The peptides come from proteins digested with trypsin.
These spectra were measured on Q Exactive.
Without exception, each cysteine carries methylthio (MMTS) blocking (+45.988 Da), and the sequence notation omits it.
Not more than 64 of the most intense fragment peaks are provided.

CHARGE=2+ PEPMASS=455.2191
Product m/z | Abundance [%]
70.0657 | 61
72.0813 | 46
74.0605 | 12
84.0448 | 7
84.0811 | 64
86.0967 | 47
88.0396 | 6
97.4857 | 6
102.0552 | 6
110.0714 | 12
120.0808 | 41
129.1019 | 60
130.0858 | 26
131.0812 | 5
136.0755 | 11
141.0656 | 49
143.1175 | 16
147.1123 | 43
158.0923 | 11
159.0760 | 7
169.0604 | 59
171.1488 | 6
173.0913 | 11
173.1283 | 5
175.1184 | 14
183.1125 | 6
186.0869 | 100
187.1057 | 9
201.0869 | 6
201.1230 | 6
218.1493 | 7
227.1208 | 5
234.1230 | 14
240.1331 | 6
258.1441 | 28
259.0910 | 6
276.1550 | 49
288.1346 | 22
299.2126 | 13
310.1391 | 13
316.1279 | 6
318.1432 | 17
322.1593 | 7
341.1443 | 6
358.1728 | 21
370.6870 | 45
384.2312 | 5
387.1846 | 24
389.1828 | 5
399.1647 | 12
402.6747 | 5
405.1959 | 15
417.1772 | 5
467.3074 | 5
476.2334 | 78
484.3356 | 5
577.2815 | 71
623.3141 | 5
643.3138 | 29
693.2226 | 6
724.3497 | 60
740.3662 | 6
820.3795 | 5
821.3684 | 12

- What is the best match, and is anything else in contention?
  ANFTAEEK
Match confidence: 0.99
Other contenders: none

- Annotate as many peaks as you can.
  * 74.0605 = Imm-T
* 84.0448 = Imm-E-H2O
* 84.0811 = Imm-K-NH3
* 102.0552 = Imm-E
* 120.0808 = Imm-F
* 129.1019 = y1-H2O
* 130.0858 = y1-NH3
* 147.1123 = y1
* 158.0923 = a2
* 169.0604 = b2-NH3
* 173.0913 = int. TA
* 186.0869 = b2
* 201.0869 = int. AE
* 258.1441 = y2-H2O
* 259.0910 = int. EE
* 276.1550 = y2
* 316.1279 = b3-NH3
* 387.1846 = y3-H2O
* 405.1959 = y3
* 417.1772 = b4-NH3
* 476.2334 = y4
* 577.2815 = y5
* 724.3497 = y6
* 820.3795 = y7-H2O
* 821.3684 = y7-NH3